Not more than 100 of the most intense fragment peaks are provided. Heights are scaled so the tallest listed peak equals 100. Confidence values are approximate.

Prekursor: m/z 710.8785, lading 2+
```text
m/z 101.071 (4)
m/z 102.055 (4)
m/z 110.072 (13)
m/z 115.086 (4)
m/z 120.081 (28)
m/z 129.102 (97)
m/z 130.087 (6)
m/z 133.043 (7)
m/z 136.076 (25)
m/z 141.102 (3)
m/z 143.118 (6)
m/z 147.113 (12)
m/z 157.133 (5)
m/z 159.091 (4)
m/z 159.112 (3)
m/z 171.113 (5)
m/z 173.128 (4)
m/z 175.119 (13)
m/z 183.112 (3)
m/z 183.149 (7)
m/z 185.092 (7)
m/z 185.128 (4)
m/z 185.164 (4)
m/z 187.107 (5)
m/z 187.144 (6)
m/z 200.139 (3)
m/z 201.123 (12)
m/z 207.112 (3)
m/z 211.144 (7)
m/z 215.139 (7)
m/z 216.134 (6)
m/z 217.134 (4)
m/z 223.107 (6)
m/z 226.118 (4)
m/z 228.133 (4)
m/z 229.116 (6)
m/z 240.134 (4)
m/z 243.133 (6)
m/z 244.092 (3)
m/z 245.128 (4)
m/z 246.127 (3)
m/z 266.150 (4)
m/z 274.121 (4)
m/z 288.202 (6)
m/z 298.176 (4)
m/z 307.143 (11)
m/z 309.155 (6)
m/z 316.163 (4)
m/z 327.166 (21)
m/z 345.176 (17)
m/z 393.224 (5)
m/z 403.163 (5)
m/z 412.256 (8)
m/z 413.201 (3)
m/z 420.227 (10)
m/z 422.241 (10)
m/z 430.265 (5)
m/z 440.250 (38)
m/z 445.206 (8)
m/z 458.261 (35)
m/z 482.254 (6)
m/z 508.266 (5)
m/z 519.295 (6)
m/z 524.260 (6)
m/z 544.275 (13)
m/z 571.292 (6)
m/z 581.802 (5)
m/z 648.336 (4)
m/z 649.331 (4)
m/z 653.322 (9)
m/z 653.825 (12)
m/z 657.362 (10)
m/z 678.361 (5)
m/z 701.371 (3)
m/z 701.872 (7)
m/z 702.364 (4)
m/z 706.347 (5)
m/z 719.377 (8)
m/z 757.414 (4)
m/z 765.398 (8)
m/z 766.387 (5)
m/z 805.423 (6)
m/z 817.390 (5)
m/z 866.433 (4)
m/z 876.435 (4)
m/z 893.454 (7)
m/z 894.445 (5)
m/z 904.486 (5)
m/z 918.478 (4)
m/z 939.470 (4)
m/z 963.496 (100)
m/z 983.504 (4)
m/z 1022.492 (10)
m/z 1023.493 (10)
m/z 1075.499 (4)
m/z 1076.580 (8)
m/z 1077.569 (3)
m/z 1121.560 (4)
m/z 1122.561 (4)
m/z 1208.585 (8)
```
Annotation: a1 = 102.055 | immonium F = 120.081 | y1-H2O = 129.102 | y1-NH3 = 130.087 | immonium C(cam) = 133.043 | y1 = 147.113 | y2 = 307.143 | int PFA = 316.163 | b3-H2O = 327.166 | b3 = 345.176 | y3 = 420.227 | a4 = 430.265 | b4-H2O = 440.250 | int PFAE = 445.206 | b4 = 458.261 | y8^2+ = 482.254 | y4 = 519.295 | int PFAEV = 544.275 | y5 = 648.336 | int PFAEVL = 657.362 | y6-H2O = 701.371 | p-H2O^2+ = 701.872 | p-NH3^2+ = 702.364 | y6 = 719.377 | y8 = 963.496 | y9 = 1076.580
Best match: ESKIPFAEVLC(+57.02)K
Conf.: 0.99
Modified residues: carbamidomethylation on C11 | Calculated mass: 1419.7432 Da | Bonds covered: 8 of 11 | Protein's organism: Nasonia vitripennis | Order not fixed by the main ion series: E1-K3, P5-F6

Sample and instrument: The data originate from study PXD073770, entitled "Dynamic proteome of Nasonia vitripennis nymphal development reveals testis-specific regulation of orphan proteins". Sample: Nasonia vitripennis. The enzyme used for digestion was trypsin. Data acquired on Q Exactive HF.